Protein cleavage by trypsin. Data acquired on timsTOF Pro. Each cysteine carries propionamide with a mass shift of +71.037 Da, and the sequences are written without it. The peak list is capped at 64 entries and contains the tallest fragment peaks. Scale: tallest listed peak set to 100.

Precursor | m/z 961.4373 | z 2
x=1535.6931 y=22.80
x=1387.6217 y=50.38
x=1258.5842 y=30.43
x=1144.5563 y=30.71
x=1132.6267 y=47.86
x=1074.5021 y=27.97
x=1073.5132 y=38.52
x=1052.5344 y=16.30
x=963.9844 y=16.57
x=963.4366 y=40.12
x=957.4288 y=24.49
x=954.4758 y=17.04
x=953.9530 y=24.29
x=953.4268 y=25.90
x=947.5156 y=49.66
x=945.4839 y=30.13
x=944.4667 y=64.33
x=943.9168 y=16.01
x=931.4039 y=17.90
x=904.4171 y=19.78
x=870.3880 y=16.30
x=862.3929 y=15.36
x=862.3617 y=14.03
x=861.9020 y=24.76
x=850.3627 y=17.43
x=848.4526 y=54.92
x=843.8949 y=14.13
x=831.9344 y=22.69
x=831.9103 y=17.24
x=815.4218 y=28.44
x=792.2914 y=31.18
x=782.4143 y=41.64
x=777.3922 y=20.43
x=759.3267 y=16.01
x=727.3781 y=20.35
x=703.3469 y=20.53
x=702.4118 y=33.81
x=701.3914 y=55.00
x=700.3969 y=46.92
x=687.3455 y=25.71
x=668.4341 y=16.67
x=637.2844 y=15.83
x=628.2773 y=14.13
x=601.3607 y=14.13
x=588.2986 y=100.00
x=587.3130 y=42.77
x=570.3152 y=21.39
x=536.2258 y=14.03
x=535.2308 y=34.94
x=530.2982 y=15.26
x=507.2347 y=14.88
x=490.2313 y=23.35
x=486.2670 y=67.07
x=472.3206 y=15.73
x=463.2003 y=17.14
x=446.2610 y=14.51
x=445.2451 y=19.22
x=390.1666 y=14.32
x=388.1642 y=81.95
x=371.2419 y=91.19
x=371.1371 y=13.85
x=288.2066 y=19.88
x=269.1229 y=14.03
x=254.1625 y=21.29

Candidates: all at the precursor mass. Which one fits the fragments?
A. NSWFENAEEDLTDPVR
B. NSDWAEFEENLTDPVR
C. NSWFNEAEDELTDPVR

(A)

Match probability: 0.99
What each peak is: b3-NH3 = 371.14; y3 = 371.24; b3 = 388.16; internal WFE = 463.20; y4 = 486.27; a4 = 507.23; b4 = 535.23; y5 = 587.31; y6 = 700.40; y13-NH3^2+ = 759.33; y7 = 815.42; y15^2+ = 904.42; y8 = 944.47; y9 = 1073.51; y10 = 1144.56; y11 = 1258.58; y12 = 1387.62